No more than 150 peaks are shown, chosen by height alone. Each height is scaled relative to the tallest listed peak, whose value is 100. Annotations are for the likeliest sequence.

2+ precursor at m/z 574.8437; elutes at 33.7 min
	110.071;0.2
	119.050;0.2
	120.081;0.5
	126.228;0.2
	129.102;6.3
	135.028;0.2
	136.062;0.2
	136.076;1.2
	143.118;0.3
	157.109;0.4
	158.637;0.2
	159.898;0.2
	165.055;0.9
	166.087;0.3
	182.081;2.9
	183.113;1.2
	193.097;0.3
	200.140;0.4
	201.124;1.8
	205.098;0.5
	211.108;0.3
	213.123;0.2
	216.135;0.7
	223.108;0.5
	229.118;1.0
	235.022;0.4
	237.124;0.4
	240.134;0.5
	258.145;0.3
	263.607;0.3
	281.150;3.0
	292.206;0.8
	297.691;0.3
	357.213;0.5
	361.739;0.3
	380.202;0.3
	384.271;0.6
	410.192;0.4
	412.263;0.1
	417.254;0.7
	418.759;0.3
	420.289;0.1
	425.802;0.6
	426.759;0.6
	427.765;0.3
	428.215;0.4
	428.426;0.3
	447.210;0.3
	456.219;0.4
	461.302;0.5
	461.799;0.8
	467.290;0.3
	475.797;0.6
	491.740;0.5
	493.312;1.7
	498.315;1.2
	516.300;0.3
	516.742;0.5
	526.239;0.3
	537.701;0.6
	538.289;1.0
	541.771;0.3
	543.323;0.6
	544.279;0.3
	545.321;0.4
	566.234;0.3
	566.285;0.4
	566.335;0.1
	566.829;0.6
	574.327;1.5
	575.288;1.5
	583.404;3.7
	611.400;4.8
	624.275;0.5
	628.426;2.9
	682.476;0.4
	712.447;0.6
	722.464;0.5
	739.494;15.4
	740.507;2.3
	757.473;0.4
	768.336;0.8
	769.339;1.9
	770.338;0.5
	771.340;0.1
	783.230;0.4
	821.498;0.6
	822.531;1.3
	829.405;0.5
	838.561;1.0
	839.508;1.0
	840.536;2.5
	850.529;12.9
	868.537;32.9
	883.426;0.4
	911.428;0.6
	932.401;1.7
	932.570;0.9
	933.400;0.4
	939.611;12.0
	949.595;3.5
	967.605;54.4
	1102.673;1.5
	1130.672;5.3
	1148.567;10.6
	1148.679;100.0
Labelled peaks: {"182.08": "y1", "281.15": "y2", "410.19": "y3", "538.29": "y4", "384.27": "b3", "498.32": "b4", "611.40": "b5", "739.49": "b6", "868.54": "b7", "967.61": "b8", "297.69": "b5-NH3++", "722.46": "b6-NH3", "361.74": "b6-NH3++", "850.53": "b7-H2O", "949.60": "b8-H2O", "475.80": "b8-NH3++", "583.40": "a5", "840.54": "a7", "939.61": "a8", "566.34": "precursor-NH3++", "1148.68": "precursor", "201.12": "int EV-CO", "211.11": "int EV-H2O", "229.12": "int EV", "240.13": "int KE-H2O", "258.15": "int KE", "357.21": "int KEV", "136.08": "immonium Y"}
Likeliest peptide: RKVNIKEVY - 99%
Mods: none; Monoisotopic mass: 1147.6713 Da; Mass error: +1.3 ppm; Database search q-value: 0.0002; Stretches of unproven order: R1-V3

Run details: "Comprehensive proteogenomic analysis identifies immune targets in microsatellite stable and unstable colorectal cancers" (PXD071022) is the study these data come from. Origin (species): Homo sapiens. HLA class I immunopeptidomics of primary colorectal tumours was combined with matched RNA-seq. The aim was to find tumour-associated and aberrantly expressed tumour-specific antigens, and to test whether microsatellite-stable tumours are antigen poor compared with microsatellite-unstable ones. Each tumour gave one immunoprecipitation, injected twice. Sample conditions: material: primary tumor tissue (colon); clinical group: colorectal adenocarcinoma; extract: HLA class I peptides (W6/32 immunoprecipitation). Peptides analyzed as is, no protease digest. Acquisition instrument: Orbitrap Ascend.